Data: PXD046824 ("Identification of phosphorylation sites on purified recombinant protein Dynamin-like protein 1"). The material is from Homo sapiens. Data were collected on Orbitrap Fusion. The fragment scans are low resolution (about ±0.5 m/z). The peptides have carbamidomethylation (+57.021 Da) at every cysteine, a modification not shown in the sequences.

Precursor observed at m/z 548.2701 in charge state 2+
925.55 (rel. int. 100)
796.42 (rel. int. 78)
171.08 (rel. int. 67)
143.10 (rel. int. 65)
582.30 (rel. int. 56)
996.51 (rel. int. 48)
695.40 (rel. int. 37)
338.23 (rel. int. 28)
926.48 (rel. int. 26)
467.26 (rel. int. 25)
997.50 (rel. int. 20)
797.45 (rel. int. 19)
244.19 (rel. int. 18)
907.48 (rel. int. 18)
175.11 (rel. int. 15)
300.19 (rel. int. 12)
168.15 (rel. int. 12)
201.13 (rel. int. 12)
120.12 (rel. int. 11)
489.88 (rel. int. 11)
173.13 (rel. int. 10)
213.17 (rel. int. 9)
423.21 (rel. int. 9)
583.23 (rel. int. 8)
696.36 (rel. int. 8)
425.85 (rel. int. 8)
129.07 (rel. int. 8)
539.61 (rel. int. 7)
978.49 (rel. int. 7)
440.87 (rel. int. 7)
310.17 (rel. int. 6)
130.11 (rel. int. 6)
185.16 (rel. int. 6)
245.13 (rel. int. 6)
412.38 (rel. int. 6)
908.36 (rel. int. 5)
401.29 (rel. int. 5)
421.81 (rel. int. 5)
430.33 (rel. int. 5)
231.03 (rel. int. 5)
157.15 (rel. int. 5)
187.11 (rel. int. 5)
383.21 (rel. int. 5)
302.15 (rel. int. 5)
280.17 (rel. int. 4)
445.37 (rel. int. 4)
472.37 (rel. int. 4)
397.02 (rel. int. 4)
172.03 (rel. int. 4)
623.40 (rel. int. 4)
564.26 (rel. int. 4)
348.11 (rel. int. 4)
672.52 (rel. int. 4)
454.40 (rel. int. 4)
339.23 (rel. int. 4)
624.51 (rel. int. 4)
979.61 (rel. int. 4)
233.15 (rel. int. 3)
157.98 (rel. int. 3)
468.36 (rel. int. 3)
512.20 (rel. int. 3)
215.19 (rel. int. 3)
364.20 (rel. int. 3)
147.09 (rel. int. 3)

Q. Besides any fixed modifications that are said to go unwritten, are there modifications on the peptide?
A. Yes, phosphorylation on S4.

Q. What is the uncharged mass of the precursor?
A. It comes to 1094.526 Da, via (m/z − 1.00728) × 2.

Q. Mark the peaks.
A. 143.10 is a2 | 157.15 is y1-H2O | 171.08 is b2 | 175.11 is y1 | 300.19 is b3 | 412.38 is b8-H3PO4 2+ | 467.26 is b4 | 468.36 is b4 M+1 | 489.88 is y8-H2O 2+ | 695.40 is b7-H3PO4 | 696.36 is b7-H3PO4 M+1 | 796.42 is y6 | 797.45 is y6 M+1 | 907.48 is y7-H2O | 925.55 is y7 | 926.48 is y7 M+1 | 978.49 is y8-H2O | 979.61 is y8-H2O M+1 | 996.51 is y8 | 997.50 is y8 M+1

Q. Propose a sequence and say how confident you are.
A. VAES[Phospho]GLRQR
Confidence: firm

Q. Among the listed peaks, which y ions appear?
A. y1, y6, y7 and y8.

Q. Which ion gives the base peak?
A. Peak m/z 925.55 -> y7: the last 7 residues (ESGLRQR), charge 1+.